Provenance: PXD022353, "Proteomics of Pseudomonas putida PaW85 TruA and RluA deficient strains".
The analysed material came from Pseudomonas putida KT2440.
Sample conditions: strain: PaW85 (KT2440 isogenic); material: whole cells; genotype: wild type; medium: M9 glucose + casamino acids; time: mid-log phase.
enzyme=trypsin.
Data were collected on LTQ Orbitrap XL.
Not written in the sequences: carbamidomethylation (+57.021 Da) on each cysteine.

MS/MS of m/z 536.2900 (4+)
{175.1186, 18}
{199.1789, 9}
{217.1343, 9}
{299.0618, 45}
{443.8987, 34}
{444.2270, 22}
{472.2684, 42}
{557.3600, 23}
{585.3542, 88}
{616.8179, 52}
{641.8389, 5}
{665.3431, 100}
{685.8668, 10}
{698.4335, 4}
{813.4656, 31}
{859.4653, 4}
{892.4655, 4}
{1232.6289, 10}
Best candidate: RAIMLIDPPFEQADELKR, 90%
Chemical formula: C95H156N26O28S
Error: +0.3 ppm
Bonds covered: 7 of 17
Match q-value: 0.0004
Source protein: Ribosomal RNA large subunit methyltransferase J (rlmJ, Q88D82)
Species: Pseudomonas putida
Observed mass: 2141.131 Da
Assignments:
175.12,y1
443.90,y11+++
472.27,b4
557.36,a5
585.35,b5
616.82,y10++
665.34,y11++
698.43,b6
813.47,b7
859.47,y7
1232.63,y10